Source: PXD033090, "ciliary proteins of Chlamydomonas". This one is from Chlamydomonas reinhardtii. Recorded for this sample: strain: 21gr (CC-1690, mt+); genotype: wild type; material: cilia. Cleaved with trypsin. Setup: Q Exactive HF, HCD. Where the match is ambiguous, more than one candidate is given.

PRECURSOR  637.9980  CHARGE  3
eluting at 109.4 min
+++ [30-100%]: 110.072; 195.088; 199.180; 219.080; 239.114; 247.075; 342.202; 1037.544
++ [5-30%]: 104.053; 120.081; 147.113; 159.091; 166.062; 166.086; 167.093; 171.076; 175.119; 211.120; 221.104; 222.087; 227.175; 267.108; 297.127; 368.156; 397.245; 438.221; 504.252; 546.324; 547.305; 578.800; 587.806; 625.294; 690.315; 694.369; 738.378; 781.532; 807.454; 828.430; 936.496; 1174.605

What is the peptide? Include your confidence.
THETVGIHTELFQLMR
ID confidence: 99%
Other contenders: -

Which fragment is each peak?
- 175.12: y1+
- 547.31: y4+
- 694.37: y5+
- 807.45: y6+
- 936.50: y7+
- 1037.54: y8+
- 1174.61: y9+
- 587.81: y9++
- 239.11: b2+
- 368.16: b3+
- 625.29: b6+
- 738.38: b7+
- 438.22: b8++
- 578.80: y9-H2O++
- 828.43: y14-H2O++
- 221.10: b2-H2O+
- 211.12: a2+
- 267.11: int HE
- 104.05: M immonium
- 110.07: H immonium
- 120.08: F immonium